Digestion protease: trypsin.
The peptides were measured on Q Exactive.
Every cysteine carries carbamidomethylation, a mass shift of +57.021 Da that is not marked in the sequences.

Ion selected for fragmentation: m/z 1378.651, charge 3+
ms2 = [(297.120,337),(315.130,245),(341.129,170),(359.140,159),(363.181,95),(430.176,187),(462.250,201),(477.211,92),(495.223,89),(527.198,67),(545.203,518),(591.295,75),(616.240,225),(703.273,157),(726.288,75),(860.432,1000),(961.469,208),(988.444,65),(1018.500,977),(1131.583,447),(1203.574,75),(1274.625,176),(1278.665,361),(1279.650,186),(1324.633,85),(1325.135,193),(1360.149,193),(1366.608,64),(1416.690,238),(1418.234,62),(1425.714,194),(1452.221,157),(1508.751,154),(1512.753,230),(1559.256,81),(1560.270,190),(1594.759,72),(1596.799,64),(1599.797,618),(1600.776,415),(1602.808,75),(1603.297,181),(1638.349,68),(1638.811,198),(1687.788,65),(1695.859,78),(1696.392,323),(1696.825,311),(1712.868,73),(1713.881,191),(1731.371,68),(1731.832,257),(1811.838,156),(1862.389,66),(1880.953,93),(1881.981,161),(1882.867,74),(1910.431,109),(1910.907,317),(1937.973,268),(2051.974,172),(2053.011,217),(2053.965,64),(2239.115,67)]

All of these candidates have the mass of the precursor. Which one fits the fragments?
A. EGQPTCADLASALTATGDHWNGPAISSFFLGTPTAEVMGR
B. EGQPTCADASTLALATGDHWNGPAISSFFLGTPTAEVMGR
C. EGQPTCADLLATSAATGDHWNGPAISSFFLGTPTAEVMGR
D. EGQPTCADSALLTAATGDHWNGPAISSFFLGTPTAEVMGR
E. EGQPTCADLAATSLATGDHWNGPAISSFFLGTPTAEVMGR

B, sequence EGQPTCADASTLALATGDHWNGPAISSFFLGTPTAEVMGR. For the b and y ions, the match counts are 19 for A, 24 for B, 19 for C, 20 for D and 20 for E.

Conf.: confident
Annotated peaks:
m/z 297.120: b3-18
m/z 315.130: b3
m/z 341.129: int PTC-18
m/z 359.140: int PTC
m/z 363.181: y3
m/z 430.176: int PTCA
m/z 462.250: y4
m/z 495.223: b5-18
m/z 545.203: int PTCAD
m/z 591.295: y5
m/z 616.240: int PTCADA
m/z 726.288: b7-18
m/z 860.432: y8
m/z 961.469: y9
m/z 1018.500: y10
m/z 1131.583: y11
m/z 1278.665: y12
m/z 1324.633: y25(2+)
m/z 1325.135: y25(2+) isotope
m/z 1360.149: y26(2+)
m/z 1416.690: y27(2+)
m/z 1425.714: y13
m/z 1452.221: y28(2+)
m/z 1508.751: y29(2+)
m/z 1512.753: y14
m/z 1559.256: y30(2+)
m/z 1599.797: y15
m/z 1602.808: y31(2+)
m/z 1603.297: y31(2+) isotope
m/z 1695.859: y16-17
m/z 1712.868: y16
m/z 1731.371: y34(2+)
m/z 1880.953: y18
m/z 1910.431: y37(2+)
m/z 1937.973: y19